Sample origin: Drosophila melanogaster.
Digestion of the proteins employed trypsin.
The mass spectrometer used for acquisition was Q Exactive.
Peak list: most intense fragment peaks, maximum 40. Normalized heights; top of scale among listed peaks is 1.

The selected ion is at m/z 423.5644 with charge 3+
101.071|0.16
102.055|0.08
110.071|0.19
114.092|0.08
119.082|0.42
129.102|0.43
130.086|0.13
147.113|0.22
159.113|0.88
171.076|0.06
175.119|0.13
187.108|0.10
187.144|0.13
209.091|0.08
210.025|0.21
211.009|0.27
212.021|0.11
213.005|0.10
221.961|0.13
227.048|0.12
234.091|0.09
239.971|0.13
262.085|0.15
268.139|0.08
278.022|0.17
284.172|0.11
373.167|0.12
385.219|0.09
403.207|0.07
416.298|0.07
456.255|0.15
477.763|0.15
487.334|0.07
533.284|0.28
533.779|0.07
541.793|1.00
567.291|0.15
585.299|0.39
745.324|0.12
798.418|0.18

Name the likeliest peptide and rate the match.
SVQRPQAVNNR, probability 98%

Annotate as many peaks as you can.
y9(2+) (541.793), a2 (159.113), y9-NH3(2+) (533.284), y7 (798.418), imm(Q) (101.071), y8(2+) (477.763), y1 (175.119), b2 (187.108), y3 (403.207)

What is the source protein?
Uncharacterized protein, isoform D (Dmel\CG9812, Q9W1Q4), residues 268 to 278 (shared; other genes: 3).

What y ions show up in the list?
y1, y3, y7, y8 and y9.

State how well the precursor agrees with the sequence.
Referenced to the computed m/z of 423.5655, the error is -2.5 ppm.

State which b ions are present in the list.
b2.